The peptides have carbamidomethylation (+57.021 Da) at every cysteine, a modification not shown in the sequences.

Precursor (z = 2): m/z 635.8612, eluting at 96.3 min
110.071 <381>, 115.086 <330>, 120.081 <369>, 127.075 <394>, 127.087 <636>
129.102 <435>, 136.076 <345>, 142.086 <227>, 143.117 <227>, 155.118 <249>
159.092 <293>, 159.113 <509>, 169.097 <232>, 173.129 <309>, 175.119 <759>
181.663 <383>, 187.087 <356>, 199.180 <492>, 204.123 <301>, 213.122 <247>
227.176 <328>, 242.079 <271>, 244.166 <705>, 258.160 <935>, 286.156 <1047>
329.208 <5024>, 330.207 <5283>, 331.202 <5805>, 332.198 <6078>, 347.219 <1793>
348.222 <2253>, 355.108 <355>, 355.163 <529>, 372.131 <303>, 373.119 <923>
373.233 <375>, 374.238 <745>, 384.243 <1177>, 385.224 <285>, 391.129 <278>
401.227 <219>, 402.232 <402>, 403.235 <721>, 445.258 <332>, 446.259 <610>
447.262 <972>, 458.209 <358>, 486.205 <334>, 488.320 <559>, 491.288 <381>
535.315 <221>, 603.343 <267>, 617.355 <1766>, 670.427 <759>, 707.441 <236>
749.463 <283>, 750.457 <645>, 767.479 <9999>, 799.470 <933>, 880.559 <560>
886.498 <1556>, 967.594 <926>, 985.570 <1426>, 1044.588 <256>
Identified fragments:
175.119 y1 +R
488.320 y4 +TIV
603.343 y5 +D
799.470 y7 +PV
886.498 y8 +S
985.570 y9 +V
286.156 b2 +VW
385.224 b3 +V
258.160 a2
159.092 imm. W
First choice: VWVSPVDTIVR 90%
Modified residues: none
Calculated monoisotopic mass: 1269.7081 Da
Matched intensity: 12%
Backbone bonds with an ion: 6 of 10
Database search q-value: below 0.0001
Protein: Nitrogen regulatory protein P-II (glnB, P9WN31)
Location: 91-101
Measured neutral mass: 1269.708 Da
Order not fixed by the main ion series: V1-W2, P5-V6, T8-V10

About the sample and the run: Sample source (organism): Mycobacterium tuberculosis H37Rv. Peptides were generated by digestion with trypsin. The instrument in this experiment was Orbitrap Eclipse.